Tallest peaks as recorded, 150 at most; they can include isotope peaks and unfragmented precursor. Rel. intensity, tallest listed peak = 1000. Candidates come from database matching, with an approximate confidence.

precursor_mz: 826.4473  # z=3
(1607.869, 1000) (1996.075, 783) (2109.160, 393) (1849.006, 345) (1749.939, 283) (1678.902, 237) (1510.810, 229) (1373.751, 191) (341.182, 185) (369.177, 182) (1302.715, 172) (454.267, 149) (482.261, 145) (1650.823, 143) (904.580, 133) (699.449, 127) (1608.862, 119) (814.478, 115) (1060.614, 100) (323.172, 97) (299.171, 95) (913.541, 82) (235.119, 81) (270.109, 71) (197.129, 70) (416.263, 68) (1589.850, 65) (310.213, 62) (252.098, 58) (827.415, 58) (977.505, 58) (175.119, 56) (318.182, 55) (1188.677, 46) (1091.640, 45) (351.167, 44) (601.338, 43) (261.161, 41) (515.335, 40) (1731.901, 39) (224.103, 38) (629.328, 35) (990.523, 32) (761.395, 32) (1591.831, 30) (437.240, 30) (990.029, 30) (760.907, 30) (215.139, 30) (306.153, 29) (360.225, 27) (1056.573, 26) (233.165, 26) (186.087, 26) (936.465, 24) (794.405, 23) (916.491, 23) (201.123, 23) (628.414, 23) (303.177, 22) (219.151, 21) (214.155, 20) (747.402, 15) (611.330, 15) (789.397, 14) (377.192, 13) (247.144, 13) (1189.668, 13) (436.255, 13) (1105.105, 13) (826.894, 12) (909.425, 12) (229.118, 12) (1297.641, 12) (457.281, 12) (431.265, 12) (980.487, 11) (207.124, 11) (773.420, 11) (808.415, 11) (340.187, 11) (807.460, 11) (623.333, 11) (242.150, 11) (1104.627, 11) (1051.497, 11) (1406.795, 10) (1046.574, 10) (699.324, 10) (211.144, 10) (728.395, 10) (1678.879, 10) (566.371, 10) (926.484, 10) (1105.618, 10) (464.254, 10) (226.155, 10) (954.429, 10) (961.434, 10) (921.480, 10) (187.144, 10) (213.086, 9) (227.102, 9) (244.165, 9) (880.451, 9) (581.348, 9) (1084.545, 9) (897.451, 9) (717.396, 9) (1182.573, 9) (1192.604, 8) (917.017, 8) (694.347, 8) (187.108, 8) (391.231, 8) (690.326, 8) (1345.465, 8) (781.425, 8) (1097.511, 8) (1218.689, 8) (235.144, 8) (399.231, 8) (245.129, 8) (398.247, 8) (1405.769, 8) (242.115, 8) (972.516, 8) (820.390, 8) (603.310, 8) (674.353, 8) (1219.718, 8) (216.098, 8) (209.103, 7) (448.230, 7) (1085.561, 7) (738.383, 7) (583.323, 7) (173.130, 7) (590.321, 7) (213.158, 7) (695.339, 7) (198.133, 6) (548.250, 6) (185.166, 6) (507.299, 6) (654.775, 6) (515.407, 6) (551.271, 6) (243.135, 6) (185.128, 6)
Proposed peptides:
1) N(deam)GPVLFVAAPHANQFVDALVLQR (prob. 90%)
Elemental formula: C114H177N31O31
Calculated mass: 2476.3227 Da
Error: -1.1 ppm
Matched intensity: 80%
Backbone bonds with an ion: 20 of 22
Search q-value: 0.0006
Organism: Sordaria macrospora
Order not shown by the fragments: N1-P3
Assignments: 175.119 is y1; 303.177 is y2; 416.263 is y3; 515.335 is y4; 628.414 is y5; 699.449 is y6; 814.478 is y7; 913.541 is y8; 457.281 is y8^2; 1060.614 is y9; 1188.677 is y10; 1302.715 is y11; 1373.751 is y12; 1510.810 is y13; 1607.869 is y14; 1678.902 is y15; 1749.939 is y16; 1849.006 is y17; 1996.075 is y18; 2109.160 is y19; 1104.627 is y20^2; 270.109 is b3; 369.177 is b4; 482.261 is b5; 629.328 is b6; 728.395 is b7; 399.231 is y3-NH3; 747.402 is y13-NH3^2; 1589.850 is y14-H2O; 916.491 is y17-NH3^2; 990.029 is y18-NH3^2; 1046.574 is y19-NH3^2; 252.098 is b3-H2O; 351.167 is b4-H2O; 464.254 is b5-H2O; 781.425 is b8-H2O; 242.115 is a3; 341.182 is a4; 454.267 is a5; 601.338 is a6; 185.128 is int. AL; 185.166 is int. VL-CO; 186.087 is int. AN; 197.129 is int. PV; 207.124 is int. PH-CO; 209.103 is int. HA; 213.158 is int. VL; 214.155 is int. LQ-CO; 219.151 is int. FV-CO; 233.165 is int. LF-CO; 235.119 is int. PH; 242.150 is int. LQ; 247.144 is int. FV; 261.161 is int. LF; 306.153 is int. APH; 310.213 is int. PVL; 318.182 is int. FVA; 360.225 is int. VLF; 377.192 is int. AAPH; 431.265 is int. LFVA; 198.133 is int. PV M+1; 990.523 is y18-NH3^2 M+1; 1608.862 is y14 M+1

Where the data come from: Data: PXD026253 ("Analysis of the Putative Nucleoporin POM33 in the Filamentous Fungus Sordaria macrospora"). The sample analysed here came from Sordaria macrospora. Experimental condition: material: mycelium; medium: biomalt maize medium (BMM), liquid; time: 3 days growth; extract: anti-TagRFP-T pulldown, in-gel tryptic digest. The digesting enzyme was trypsin. Source instrument: Q Exactive HF. Peaks come from MaxQuant's processed lists, in which most multiply charged fragments are given as 1+.